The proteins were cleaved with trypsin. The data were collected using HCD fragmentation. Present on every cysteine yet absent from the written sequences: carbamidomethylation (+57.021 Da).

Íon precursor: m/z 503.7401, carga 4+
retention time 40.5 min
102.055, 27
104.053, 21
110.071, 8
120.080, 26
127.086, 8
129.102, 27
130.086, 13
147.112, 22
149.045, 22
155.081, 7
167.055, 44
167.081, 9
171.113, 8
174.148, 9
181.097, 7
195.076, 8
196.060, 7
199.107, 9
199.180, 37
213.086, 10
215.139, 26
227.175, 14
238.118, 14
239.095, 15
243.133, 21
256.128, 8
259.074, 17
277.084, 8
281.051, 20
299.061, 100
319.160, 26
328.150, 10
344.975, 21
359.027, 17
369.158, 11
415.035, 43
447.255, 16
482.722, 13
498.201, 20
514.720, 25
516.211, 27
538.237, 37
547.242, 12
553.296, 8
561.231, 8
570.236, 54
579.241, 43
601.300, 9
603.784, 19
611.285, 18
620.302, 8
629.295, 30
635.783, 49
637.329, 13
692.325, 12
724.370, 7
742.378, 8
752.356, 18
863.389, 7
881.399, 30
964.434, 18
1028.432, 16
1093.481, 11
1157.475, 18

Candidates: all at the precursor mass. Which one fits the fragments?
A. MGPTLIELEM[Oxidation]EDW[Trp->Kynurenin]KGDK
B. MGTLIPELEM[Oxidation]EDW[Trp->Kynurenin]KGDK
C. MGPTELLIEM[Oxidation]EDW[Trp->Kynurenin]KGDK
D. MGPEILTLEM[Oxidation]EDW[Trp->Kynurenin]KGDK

C
Matching b and y ions: 12 for A, 12 for B, 15 for C and 12 for D.

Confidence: fairly confident, 90%
Peak annotations: 102.055 -> imm(E), 104.053 -> imm(M), 127.086 -> internal GP-CO, 129.102 -> y(1)-H2O, 130.086 -> y(1)-NH3, 147.112 -> y(1), 155.081 -> internal GP, 171.113 -> internal PT-CO, 181.097 -> internal PT-H2O, 199.107 -> internal PT, 199.180 -> internal LL-CO, 215.139 -> internal EL-CO, 227.175 -> internal LL, 238.118 -> internal GPT-H2O, 243.133 -> internal EL, 256.128 -> internal GPT, 259.074 -> internal EM[Oxidation]-H2O, 277.084 -> internal EM[Oxidation], 319.160 -> y(3), 328.150 -> internal PTE, 369.158 -> b(4)-H2O, 447.255 -> y(4), 482.722 -> y(8)-CH4SO++, 498.201 -> b(5)-H2O, 514.720 -> y(8)++, 516.211 -> b(5), 547.242 -> y(9)-CH4SO++, 570.236 -> y(9)-H2O++, 579.241 -> y(9)++, 601.300 -> a(6), 603.784 -> y(10)-CH4SO++, 611.285 -> b(6)-H2O, 620.302 -> y(5)-NH3, 629.295 -> b(6), 635.783 -> y(10)++, 637.329 -> y(5), 692.325 -> y(11)++, 724.370 -> b(7)-H2O, 742.378 -> b(7), 752.356 -> y(6), 863.389 -> y(7)-H2O, 881.399 -> y(7), 964.434 -> y(8)-CH4SO, 1028.432 -> y(8), 1093.481 -> y(9)-CH4SO, 1157.475 -> y(9)